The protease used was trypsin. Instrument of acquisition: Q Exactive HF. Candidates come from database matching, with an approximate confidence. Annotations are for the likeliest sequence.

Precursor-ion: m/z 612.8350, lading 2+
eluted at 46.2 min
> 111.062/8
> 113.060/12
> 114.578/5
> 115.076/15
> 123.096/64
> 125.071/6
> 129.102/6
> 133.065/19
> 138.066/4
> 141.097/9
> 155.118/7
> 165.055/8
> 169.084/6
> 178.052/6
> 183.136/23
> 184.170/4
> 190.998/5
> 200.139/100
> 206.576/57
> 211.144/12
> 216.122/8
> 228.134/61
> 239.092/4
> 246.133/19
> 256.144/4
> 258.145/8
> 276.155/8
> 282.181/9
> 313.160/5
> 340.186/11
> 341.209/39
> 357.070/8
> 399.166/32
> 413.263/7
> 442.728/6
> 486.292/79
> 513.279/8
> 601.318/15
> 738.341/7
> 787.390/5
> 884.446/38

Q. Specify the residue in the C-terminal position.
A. That is lysine (K).

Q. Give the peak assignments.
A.
| m/z | ion |
|---|---|
| 276.16 | y2 |
| 486.29 | y4 |
| 601.32 | y5 |
| 787.39 | y6 |
| 884.45 | y7 |
| 442.73 | y7 2+ |
| 228.13 | b2 |
| 129.10 | y1-H2O |
| 258.15 | y2-H2O |
| 200.14 | a2 |
| 211.14 | internal-LP |
| 340.19 | internal-PLE |
| 399.17 | internal-PWD |
| 738.34 | internal-PWDPLE |

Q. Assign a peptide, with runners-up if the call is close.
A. NLLPWDPLEK
How sure: 99%

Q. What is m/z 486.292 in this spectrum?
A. m/z 486.292 is identified as y4, representing the last 4 residues (PLEK), charge 1+.

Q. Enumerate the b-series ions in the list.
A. b2.

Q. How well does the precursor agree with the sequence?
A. The mass error is +0.3 ppm, as the calculated m/z is 612.8348.

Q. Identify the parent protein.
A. Serine hydroxymethyltransferase (glyA, Q8U039), residues 348 to 357.